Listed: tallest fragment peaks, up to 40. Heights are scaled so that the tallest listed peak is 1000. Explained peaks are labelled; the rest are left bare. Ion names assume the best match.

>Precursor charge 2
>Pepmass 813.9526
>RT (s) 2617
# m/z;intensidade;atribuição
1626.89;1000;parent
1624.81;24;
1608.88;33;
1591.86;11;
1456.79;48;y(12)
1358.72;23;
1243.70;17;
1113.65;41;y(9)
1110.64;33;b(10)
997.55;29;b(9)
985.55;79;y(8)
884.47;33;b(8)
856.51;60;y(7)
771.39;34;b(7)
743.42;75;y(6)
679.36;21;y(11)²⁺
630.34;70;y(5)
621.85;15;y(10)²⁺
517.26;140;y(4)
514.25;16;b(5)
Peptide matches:
  GLVDEKELIIPNMR | very strong
Mods: none; Molecular formula: C71H123N19O22S; Theoretical neutral mass: 1625.8811 Da; Precursor mass error: +5.9 ppm; Bonds covered: 9 of 13; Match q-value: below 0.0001; Protein: Electron transfer flavoprotein subunit beta (D1631_11605, A0A3M7TG19); Neutral mass: 1625.891 Da; Order not fixed by the main ion series: G1-L2, P11-R14

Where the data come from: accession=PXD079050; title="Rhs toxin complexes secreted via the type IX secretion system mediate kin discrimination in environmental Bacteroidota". Sampled organism(s): Chryseobacterium nematophagum. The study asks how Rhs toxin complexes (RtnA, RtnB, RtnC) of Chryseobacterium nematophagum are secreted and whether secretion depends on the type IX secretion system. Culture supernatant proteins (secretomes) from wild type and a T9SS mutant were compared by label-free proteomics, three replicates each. Recorded for this sample: material: culture supernatant (secreted proteins); time: overnight culture; extract: TCA precipitation. enzyme=trypsin. Instrument for these spectra: timsTOF HT.